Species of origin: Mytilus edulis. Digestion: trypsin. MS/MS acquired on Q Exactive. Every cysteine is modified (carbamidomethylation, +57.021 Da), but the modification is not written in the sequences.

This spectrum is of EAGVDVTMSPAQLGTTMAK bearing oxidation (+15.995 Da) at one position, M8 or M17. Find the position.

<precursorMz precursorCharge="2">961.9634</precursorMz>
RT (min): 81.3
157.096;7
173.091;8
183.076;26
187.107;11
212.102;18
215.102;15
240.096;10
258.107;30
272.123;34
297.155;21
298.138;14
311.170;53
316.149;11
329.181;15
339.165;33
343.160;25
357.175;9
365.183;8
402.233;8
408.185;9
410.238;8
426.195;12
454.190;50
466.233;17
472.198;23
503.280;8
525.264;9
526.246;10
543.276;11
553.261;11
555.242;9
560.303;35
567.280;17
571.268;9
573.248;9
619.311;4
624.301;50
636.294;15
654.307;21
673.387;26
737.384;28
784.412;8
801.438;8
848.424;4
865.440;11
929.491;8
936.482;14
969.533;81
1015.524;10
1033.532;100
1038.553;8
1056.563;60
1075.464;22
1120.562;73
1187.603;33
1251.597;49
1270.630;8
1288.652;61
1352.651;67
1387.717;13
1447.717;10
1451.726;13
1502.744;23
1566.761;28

Judged by y6 at 624.301, y10 at 1033.532 and y11 at 1120.562, the fit is to M17 and not to M8. M17 carries the modification: EAGVDVTMSPAQLGTTM(+15.99)AK.

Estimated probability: 99%
Identified fragments:
365.18,y3
466.23,y4
567.28,y5
624.30,y6
737.38,y7
865.44,y8
936.48,y9
1033.53,y10
1120.56,y11
1251.60,y12
1352.65,y13
1451.73,y14
1566.76,y15
258.11,b3
357.18,b4
472.20,b5
571.27,b6
402.23,y4-CH4SO
503.28,y5-CH4SO
560.30,y6-CH4SO
673.39,y7-CH4SO
848.42,y8-NH3
969.53,y10-CH4SO
1015.52,y10-H2O
1056.56,y11-CH4SO
1187.60,y12-CH4SO
1288.65,y13-CH4SO
1387.72,y14-CH4SO
1502.74,y15-CH4SO
183.08,b2-H2O
240.10,b3-H2O
339.17,b4-H2O
454.19,b5-H2O
553.26,b6-H2O
654.31,b7-H2O
173.09,a2
329.18,a4
543.28,a6
157.10,int. GV
187.11,int. VD-CO
215.10,int. VD
272.12,int. GVD
297.16,int. PAQ
298.14,int. DVT-H2O
316.15,int. DVT
343.16,int. AGVD
410.24,int. PAQL